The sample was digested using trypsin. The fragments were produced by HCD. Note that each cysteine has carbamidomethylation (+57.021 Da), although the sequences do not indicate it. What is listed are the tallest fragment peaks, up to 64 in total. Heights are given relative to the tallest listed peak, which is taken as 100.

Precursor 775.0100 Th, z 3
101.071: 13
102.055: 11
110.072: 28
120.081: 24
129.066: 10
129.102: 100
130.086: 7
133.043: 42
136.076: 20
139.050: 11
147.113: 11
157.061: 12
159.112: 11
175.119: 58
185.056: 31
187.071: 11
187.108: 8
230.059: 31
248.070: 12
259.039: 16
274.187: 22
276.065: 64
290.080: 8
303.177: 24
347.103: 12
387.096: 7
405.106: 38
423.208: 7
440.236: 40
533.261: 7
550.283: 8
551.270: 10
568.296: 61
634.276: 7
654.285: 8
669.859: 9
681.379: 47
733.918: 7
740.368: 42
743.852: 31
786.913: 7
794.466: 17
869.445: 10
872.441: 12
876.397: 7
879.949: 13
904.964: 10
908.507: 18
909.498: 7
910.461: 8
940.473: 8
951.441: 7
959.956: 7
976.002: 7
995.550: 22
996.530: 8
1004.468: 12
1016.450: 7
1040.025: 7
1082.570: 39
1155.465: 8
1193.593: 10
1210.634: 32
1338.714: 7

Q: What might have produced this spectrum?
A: CDECGESFKQSSNLIQHQR, high, 99%

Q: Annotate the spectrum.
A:
276.065	b2+
568.296	y4+
175.119	y1+
681.379	y5+
133.043	a1+
440.236	y3+
1082.570	y9+
405.106	b3+
1210.634	y10+
110.072	imm(H)
303.177	y2+
120.081	imm(F)
995.550	y8+
908.507	y7+
794.466	y6+
879.949	y15++
101.071	imm(Q)
248.070	a2+
347.103	int. ECG
187.071	int. GE
102.055	imm(E)
1193.593	y10-NH3+
551.270	y4-NH3+
669.859	y11++
550.283	y4-H2O+
290.080	int. EC
1338.714	y11+
786.913	y13++
423.208	y3-NH3+
951.441	y16-NH3++
387.096	b3-H2O+
959.956	y16++

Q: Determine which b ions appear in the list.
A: b2 and b3.

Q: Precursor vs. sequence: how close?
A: The deviation from the calculated m/z of 775.0112 is -1.5 ppm.

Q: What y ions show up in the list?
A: y1, y2, y3, y4, y5, y6, y7, y8, y9, y10, y11, y13, y15 and y16.